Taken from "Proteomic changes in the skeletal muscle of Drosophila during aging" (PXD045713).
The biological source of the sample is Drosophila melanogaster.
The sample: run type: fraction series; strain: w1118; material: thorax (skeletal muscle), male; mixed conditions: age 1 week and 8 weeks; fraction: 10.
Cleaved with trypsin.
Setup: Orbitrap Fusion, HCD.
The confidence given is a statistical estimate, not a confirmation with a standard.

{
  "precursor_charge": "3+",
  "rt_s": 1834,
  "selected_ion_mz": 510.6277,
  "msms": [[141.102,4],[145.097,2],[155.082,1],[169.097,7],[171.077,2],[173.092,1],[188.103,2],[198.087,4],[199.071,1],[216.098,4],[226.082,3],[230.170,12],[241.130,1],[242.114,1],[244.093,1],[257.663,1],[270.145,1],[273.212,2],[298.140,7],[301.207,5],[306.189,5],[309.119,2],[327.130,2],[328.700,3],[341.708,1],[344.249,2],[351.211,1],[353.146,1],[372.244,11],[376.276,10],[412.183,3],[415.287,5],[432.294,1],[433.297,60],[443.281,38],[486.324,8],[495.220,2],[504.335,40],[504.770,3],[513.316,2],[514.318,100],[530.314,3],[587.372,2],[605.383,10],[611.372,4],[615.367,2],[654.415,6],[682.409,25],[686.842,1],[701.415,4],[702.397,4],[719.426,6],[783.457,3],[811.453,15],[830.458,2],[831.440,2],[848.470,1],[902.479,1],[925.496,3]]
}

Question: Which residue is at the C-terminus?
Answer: Lysine, symbol K.

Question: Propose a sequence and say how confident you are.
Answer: (tmt)-AAAAPAENTAGK(tmt) (firm, 99%)

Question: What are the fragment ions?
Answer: 514.318 b4; 433.297 y2; 504.335 y3; 443.281 b3; 682.409 b6; 811.453 b7; 230.170 cleaved tag; 372.244 b2; 376.276 y1; 605.383 y4; 486.324 y3-18; 298.140 internal PAE; 169.097 internal AP; 719.426 y5; 654.415 a6; 301.207 b1; 415.287 a3; 611.372 b5; 701.415 y5-18; 702.397 y5-17; 216.098 internal NT; 198.087 internal NT-18; 141.102 internal AP-28; 226.082 internal EN-18; 783.457 a7; 412.183 internal PAEN; 925.496 b8; 344.249 a2; 831.440 y6-17; 273.212 a1; 145.097 internal TA-28; 188.103 internal NT-28; 830.458 y6-18; 587.372 y4-18; 902.479 y7-17; 155.082 internal TA-18; 244.093 internal EN; 351.211 y5-18^2; 848.470 y6; 173.092 internal TA

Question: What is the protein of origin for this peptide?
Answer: Lysine--tRNA ligase (Aats-lys-RC, G7H7Z0), residues 63 to 74 (not unique: other genes encoding it, 1).

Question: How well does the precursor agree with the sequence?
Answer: The calculated value is m/z 510.6278, and the resulting error is -0.2 ppm.

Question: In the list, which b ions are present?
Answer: b1, b2, b3, b4, b5, b6, b7 and b8.